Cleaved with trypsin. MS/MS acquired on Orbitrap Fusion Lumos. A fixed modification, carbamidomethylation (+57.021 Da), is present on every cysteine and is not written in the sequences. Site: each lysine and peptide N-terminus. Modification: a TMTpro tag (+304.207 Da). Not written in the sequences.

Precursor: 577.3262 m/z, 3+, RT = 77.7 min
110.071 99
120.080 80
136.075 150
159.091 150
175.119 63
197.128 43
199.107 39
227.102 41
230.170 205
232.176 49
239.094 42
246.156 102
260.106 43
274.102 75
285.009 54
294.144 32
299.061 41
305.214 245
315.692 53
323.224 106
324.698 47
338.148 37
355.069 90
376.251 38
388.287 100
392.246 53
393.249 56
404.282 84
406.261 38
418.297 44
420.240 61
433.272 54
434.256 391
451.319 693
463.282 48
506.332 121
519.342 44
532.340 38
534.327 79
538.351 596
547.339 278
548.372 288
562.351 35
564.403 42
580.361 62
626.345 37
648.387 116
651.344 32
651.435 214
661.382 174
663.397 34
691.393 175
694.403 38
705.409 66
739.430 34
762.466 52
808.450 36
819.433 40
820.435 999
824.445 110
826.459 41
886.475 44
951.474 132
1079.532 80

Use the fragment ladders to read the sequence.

Charge 3+ and m/z 577.3262 put the neutral mass of the precursor at 1728.957 Da.

The y series goes from the C-terminus, and its starting value is water plus a proton (19.018):
y1 451.319: +432.301 = K(+304.21)
y2 538.351: +87.032 = S
y3 651.435: +113.084 = L/I
Remainder from the last y ion to MH+: 1078.53 = a gap, not read here

Reading the b ions from the N-terminus, with a proton (1.007) as the start:
b1 434.256: +433.249 = E with the terminal +304.21
b2 547.339: +113.083 = L/I
b3 648.387: +101.048 = T
b4 705.409: +57.022 = G
b5 820.435: +115.026 = D
b6 951.474: +131.039 = M
b7 1079.532: +128.058 = Q
Step from the last b ion to MH+ less water: 632.42 = a gap, not read here

Sequence matched: ELTGDMQLSK (theoretical mass 1728.958 Da). Telling L from I takes more than these masses.

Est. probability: 0.99
Explained peaks: 820.435 [b5+], 451.319 [y1+], 538.351 [y2+], 434.256 [b1+], 547.339 [b2+], 305.214 [cleaved tag], 651.435 [y3+], 951.474 [b6+], 648.387 [b3+], 1079.532 [b7+], 274.102 [int. TGD], 705.409 [b4+], 762.466 [y4-NH3+], 519.342 [a2+], 260.106 [int. MQ], 406.261 [a1+]